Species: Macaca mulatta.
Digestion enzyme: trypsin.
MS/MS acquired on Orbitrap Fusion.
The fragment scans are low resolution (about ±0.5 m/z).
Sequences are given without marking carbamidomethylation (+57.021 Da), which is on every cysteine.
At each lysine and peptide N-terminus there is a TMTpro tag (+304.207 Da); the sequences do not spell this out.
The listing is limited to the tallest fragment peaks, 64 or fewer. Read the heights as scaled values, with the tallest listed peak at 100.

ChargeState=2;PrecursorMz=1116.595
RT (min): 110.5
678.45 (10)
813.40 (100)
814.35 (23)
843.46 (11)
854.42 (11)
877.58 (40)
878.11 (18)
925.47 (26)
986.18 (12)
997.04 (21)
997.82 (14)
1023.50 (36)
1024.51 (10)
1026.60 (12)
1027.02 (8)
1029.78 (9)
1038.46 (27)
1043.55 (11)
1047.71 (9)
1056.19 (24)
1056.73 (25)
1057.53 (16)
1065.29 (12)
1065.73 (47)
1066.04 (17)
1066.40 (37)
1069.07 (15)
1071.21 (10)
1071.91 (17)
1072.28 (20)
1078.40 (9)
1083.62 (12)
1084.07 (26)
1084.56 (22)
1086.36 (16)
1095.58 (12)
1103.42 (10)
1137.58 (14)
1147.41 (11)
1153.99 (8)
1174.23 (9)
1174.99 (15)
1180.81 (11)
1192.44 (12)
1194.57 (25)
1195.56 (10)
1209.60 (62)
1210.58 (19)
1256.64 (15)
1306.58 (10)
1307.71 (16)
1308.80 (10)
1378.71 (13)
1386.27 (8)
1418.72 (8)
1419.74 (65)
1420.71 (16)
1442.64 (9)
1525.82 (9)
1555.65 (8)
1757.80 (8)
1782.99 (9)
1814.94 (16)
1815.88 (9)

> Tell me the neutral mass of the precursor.
Using (m/z − 1.00728) × 2, the mass is 2231.175 Da.

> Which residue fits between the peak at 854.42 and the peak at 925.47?
Measured gap 71.05 versus residue mass 71.04: a match to alanine (A).

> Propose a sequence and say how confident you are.
LECFALGNPIPQINWR
Probability correct: 0.99

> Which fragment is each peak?
- 813.40: y6
- 1419.74: b10
- 1209.60: b8
- 1023.50: y8
- 1038.46: b6
- 925.47: b5
- 1194.57: y10
- 814.35: y6+i
- 1210.58: b8+i
- 1420.71: b10+i
- 1814.94: y15
- 1307.71: y11
- 1137.58: y9
- 1378.71: y12
- 1095.58: b7
- 843.46: y14(2+)
- 854.42: b4
- 1308.80: y11+i
- 1195.56: y10+i
- 1024.51: y8+i
- 1306.58: b9
- 1525.82: y13
- 1815.88: y15+i
- 1757.80: b13

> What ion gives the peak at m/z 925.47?
m/z 925.47 corresponds to b5, i.e. the first 5 residues (LECFA), charge 1+.

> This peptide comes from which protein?
Contactin 3 (CNTN3, F7HRQ9), residues 247 to 262; it is shared, with other genes numbering 1.